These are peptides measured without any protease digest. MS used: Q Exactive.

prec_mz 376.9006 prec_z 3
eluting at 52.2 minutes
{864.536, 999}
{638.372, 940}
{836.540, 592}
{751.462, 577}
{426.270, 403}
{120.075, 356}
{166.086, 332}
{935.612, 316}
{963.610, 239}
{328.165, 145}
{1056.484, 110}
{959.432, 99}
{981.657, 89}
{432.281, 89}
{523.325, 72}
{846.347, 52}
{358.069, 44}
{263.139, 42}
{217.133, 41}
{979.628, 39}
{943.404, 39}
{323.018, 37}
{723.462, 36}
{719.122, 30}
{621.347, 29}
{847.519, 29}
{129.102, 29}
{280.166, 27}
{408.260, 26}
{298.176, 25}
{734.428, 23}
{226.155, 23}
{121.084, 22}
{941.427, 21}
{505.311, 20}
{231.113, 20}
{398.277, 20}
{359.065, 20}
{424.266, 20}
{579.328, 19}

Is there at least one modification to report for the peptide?
No modifications to list.

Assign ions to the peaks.
166.086 (y1), 638.372 (b5), 751.462 (b6), 864.536 (b7), 963.610 (b8), 621.347 (b5-NH3), 734.428 (b6-NH3), 847.519 (b7-NH3), 424.266 (b7-NH3 2+), 723.462 (a6), 935.612 (a8)

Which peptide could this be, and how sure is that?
{"RPRIDLIVF": "98%"}